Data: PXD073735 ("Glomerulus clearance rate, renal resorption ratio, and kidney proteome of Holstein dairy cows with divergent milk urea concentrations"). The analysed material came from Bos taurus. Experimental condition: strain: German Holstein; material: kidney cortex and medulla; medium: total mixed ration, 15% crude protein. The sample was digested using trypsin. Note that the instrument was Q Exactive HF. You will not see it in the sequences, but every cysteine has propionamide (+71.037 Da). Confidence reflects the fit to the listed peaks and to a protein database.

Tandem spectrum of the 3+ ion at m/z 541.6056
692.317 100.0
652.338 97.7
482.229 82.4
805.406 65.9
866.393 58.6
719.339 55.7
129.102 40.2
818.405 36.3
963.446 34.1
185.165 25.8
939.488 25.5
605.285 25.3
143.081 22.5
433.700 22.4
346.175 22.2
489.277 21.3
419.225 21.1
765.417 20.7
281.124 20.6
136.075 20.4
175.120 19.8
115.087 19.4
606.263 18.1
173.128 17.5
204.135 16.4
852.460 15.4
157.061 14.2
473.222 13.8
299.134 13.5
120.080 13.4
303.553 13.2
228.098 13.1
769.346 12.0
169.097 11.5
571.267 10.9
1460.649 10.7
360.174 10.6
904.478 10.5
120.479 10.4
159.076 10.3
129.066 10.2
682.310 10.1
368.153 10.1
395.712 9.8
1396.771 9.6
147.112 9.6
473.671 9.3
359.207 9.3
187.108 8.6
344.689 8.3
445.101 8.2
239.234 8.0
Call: SKDTCIVISGESGAGK (99%)
Elemental formula: C66H115N19O26S | Calculated mass: 1621.7981 Da | Share of listed intensity explained: 35% | Bond coverage: 8 of 15 | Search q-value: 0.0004 | From protein: Unconventional myosin-Id (MYO1D, Q17R14) | Location: 93-108 | Organism: Bos taurus
Fragment ions: y1-H2O 129.102, y1 147.112, y2-NH3 187.108, y2 204.135, b6²⁺ 360.174, y5 419.225, y7 605.285, b5 606.263, y8 692.317, b6 719.339, y9 805.406, b7 818.405, y10 904.478